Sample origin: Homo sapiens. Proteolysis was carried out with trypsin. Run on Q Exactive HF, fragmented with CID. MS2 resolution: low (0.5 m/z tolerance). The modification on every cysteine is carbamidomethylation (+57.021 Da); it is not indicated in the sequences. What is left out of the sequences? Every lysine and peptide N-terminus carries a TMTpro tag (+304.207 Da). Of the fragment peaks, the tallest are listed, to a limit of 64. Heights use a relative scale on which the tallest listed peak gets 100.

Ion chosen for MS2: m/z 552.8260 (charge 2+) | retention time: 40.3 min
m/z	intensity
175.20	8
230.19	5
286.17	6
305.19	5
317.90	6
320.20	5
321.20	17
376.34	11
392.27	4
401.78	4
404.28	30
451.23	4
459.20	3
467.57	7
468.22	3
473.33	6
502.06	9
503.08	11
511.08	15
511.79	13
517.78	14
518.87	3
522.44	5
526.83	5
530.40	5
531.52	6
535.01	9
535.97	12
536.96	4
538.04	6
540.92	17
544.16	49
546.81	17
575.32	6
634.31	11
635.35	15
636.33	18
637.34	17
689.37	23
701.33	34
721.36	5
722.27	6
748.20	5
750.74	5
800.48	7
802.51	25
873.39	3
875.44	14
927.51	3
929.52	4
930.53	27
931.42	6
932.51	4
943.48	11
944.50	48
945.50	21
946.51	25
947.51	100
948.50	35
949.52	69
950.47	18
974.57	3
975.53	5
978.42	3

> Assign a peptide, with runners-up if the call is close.
VGNNLQR (90%)

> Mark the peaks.
175.20 y1
530.40 y4
701.33 y6
404.28 b1
575.32 b3
689.37 b4
802.51 b5
930.53 b6
286.17 y2-NH3
376.34 a1
544.16 prec-H2O++
931.42 b6 isotope

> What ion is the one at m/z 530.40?
m/z: 530.40 | Ion: y4 | Description: the last 4 residues (NLQR), charge 1+

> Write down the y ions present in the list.
y1, y4 and y6.

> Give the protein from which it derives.
Kinetochore protein NDC80 homolog (NDC80, O14777), residues 578 to 584.

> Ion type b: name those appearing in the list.
b1, b3, b4, b5 and b6.